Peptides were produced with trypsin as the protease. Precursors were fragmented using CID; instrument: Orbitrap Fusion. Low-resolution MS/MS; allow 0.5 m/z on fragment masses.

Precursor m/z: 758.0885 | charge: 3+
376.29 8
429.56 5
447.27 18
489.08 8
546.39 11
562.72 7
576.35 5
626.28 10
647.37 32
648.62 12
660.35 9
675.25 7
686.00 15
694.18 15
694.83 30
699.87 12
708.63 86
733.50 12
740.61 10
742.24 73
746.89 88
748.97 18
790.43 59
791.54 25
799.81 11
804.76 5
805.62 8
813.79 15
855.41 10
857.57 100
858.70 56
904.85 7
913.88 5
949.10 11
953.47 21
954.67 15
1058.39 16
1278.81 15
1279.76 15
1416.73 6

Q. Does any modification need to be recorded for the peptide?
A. Yes, the peptide has a TMT 6/10/11-plex tag on the N-terminus and a TMT 6/10/11-plex tag on K17.

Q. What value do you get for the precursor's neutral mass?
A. The m/z less the proton mass (1.00728), all multiplied by 3, is 2271.244 Da.

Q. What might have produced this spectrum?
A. (tmt)-FQAVDYPNGGHPITVAK(tmt)
Estimated probability: 99%

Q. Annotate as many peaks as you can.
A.
376.29  y1
429.56  y6++
447.27  y2
546.39  y3
576.35  b3
647.37  y4
660.35  y11++
675.25  b4
708.63  b11++
742.24  y12++
790.43  b5
791.54  b5 isotope
799.81  y13++
813.79  b13++
855.41  b14-NH3++ or b14-H2O++
857.57  y6
858.70  y6 isotope
913.88  b15++
953.47  b6
954.67  b6 isotope